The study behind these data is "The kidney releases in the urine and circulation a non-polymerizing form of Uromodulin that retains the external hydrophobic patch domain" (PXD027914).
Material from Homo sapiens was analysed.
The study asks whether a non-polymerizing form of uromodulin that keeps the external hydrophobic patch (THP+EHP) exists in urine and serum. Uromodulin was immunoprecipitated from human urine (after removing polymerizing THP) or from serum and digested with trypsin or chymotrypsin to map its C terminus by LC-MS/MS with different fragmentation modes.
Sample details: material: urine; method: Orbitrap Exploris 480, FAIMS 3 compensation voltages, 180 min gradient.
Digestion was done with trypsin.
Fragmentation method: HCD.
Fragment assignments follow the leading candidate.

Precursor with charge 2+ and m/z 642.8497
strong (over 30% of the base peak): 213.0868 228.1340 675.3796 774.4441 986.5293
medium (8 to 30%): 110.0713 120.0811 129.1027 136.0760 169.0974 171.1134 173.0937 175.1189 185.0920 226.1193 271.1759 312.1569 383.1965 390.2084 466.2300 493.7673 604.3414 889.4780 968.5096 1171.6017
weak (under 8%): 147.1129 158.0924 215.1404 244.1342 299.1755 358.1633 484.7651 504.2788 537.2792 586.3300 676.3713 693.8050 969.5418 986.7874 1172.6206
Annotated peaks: y1-NH3 = 158.0924, internal AP = 169.0974, b2 = 171.1134, internal AT = 173.0937, y1 = 175.1189, internal PD-CO = 185.0920, internal PD = 213.0868, internal TL = 215.1404, internal GAP = 226.1193, b3 = 228.1340, a4 = 271.1759, b4 = 299.1755, internal PDV = 312.1569, y4 = 390.2084, y10-H2O++ = 484.7651, y10++ = 493.7673, y6-H2O = 586.3300, y6 = 604.3414, y7 = 675.3796, y8 = 774.4441, y9 = 889.4780, y10-H2O = 968.5096, y10 = 986.5293, y13 = 1171.6017
Leading candidate: IGGAPDVATLTGGR
How sure: 0.99
Molecular formula: C54H93N17O19
Theoretical neutral mass: 1283.6834 Da
Error: +1.2 ppm
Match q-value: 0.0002
Organism: Homo sapiens
Neutral mass: 1283.685 Da
Peptide ends: one end was not made by the enzyme
Order taken from the database: T9-L10, T11-G13